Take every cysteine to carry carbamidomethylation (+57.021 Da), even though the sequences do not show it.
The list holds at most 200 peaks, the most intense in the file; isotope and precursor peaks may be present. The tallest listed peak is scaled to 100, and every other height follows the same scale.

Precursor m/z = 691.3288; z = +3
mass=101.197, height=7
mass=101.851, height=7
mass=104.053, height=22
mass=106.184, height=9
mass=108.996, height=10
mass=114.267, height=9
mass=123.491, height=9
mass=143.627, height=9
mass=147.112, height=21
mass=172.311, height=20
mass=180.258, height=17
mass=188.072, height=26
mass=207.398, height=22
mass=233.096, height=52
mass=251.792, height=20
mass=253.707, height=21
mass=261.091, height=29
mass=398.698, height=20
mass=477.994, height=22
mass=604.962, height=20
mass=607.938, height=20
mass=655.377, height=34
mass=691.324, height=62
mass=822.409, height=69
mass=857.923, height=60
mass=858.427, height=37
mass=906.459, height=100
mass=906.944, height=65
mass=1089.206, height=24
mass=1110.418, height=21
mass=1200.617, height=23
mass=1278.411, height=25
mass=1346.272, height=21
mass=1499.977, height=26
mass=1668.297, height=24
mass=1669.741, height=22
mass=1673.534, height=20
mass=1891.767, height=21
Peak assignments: 104.053 = imm. M, 147.112 = y1, 233.096 = a2, 261.091 = b2, 655.377 = y7, 691.324 = p^3+, 822.409 = y15^2+, 857.923 = y16^2+, 858.427 = y16^2+ isotope, 906.459 = y17^2+
Candidates, best first:
1) MEPASCCAERPKPGPTGVK: 90%
PTMs: only the fixed ones | Monoisotopic mass: 2070.9649 Da | Cleavages seen: 5 of 18 | Observed mass: 2070.965 Da | Order not fixed by the main ion series: M1-E2, S5-K12, P13-V18

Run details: The sample: run type: standard. The method of fragmentation was HCD. Material: synthetic peptides.